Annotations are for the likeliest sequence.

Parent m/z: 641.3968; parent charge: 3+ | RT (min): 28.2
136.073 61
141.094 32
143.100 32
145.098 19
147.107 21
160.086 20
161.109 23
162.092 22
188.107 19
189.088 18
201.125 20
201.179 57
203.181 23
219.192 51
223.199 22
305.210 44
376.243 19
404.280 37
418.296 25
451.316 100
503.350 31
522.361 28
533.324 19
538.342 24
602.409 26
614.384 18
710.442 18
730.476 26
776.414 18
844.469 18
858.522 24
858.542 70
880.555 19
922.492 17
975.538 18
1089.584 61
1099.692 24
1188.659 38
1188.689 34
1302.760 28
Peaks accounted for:
y1 +K[iTRAQ8plex]: 451.32
y2 +A: 522.36
y4 +ST: 710.44
y6 +GL: 880.56
b1 +[iTRAQ8plex]-V: 404.28
b2 +V: 503.35
b3 +V: 602.41
b5 +AG: 730.48
b7 +AG: 858.54
b10 +LAG: 1099.69
y12-H2O: 1302.76
First choice: [iTRAQ8plex]-VVVAGAGLAGLSTAK[iTRAQ8plex]
Est. probability: 0.99
Could also be: none found
Monoisotopic mass: 1921.1822 Da
Intensity explained: 33%
Measured neutral mass: 1921.169 Da

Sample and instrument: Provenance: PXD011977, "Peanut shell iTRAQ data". The origin of the sample is Arachis hypogaea. Sample conditions: run type: fraction series; material: shell; extract: high-pH reversed-phase peptide fraction; itraq channels: mixed treatment conditions. Proteolysis: trypsin. Note that the instrument was TripleTOF 5600.